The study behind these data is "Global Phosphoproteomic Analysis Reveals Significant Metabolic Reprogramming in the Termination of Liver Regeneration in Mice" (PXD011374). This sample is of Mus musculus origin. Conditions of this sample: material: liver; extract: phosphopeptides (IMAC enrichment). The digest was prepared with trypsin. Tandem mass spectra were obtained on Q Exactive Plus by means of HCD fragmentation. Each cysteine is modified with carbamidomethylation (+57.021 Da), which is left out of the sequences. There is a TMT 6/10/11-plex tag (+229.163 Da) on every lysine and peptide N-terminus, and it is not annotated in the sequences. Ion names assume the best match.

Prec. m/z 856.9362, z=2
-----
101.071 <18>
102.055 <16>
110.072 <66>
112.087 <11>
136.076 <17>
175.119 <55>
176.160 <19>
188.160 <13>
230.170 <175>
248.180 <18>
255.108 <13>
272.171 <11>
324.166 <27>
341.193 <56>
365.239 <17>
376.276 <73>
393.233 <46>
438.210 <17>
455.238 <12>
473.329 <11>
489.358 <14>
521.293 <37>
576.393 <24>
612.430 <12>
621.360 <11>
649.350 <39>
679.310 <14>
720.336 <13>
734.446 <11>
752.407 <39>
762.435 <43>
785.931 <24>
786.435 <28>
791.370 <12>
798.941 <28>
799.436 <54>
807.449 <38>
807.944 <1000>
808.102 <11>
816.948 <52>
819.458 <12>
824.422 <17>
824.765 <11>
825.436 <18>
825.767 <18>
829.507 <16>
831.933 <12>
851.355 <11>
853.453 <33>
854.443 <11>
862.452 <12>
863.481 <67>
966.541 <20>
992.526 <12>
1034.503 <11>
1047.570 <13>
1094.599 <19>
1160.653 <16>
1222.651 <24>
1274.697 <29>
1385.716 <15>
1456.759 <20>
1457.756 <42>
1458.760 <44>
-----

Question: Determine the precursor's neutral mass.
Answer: 1711.858 Da, the result of (m/z minus 1.00728) times 2.

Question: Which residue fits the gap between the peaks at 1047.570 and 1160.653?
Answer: The spacing comes out at 113.083. That corresponds to leucine or isoleucine (L/I), residue mass 113.084.

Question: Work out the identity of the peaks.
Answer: 807.94 [precursor-H3PO4 2+], 230.17 [cleaved tag], 863.48 [b(5)], 341.19 [y(3)-H3PO4], 175.12 [y(1)], 393.23 [b(1)], 762.44 [b(4)], 649.35 [b(3)], 752.41 [y(7)-H3PO4], 521.29 [b(2)], 853.45 [y(8)-H3PO4], 1274.70 [b(9)], 1222.65 [y(11)-H3PO4], 966.54 [y(9)-H3PO4], 1094.60 [y(10)-H3PO4], 101.07 [imm. Q], 365.24 [a(1)], 136.08 [imm. Y], 1160.65 [b(8)], 1047.57 [b(7)], 455.24 [y(4)-H3PO4], 112.09 [imm. R-NH3], 621.36 [a(3)]

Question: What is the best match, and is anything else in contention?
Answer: YQQITPSINPS(+79.97)R
Certainty: 99%

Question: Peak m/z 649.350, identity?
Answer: The peak at m/z 649.350 is b(3): the first 3 residues (YQQ), charge 1+.

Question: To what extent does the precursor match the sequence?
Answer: With a calculated m/z of 856.9321, the error comes to +4.7 ppm.

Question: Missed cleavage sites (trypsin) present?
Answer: The peptide contains none.

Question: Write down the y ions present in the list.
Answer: y1.